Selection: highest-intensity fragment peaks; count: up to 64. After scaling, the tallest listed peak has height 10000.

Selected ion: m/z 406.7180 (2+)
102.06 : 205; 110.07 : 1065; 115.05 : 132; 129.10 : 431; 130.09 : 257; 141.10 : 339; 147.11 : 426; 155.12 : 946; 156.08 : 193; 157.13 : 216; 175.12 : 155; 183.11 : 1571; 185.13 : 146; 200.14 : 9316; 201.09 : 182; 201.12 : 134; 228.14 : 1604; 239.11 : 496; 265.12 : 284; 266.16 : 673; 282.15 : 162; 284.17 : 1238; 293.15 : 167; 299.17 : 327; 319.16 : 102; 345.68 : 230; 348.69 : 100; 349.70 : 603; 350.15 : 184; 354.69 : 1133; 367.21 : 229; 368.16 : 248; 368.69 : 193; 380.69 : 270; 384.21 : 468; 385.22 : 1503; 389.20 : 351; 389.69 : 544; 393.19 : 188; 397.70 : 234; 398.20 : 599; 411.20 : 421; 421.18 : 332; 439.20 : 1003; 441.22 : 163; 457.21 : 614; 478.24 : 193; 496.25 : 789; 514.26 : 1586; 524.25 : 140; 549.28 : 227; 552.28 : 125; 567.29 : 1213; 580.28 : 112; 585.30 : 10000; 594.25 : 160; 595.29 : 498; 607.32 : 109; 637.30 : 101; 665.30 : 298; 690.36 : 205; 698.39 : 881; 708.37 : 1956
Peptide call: NLAETHK 99%
Chemical formula: C34H57N11O12
Error: +3.2 ppm
Intensity explained: 73%
Bonds covered: 6 of 6
Protein: Methyl-accepting chemotaxis protein (C3Y92_00965, A0A4P6HHR0)
Fragment ions: imm E (102.06), imm H (110.07), y_1-H2O (129.10), y_1-NH3 (130.09), y_1 (147.11), int(LA-CO) (157.13), int(LA) (185.13), a_2 (200.14), int(AE) (201.09), b_2 (228.14), int(TH) (239.11), y_2-H2O (266.16), b_3-NH3 (282.15), y_2 (284.17), y_5(2+) (293.15), b_3 (299.17), y_6(2+) (349.70), int(ETH-H2O) (350.15), y_3-H2O (367.21), int(ETH) (368.16), y_3 (385.22), prec-NH3(2+) (398.20), int(AETH) (439.20), y_4-H2O (496.25), y_4 (514.26), y_5-H2O (567.29), y_5 (585.30), y_6 (698.39)

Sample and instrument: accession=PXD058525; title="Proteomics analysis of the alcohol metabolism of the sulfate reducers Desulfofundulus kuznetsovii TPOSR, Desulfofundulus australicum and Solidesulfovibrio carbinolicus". The sample: material: cells; genotype: wild type; treatment: electron donor: methanol; dose: 20 mM; medium: sulfate basal medium with cobalt and vitamin B12; time: mid-exponential phase. Digestion of the proteins employed trypsin. Spectra were acquired by HCD fragmentation; the instrument was Orbitrap Exploris 480.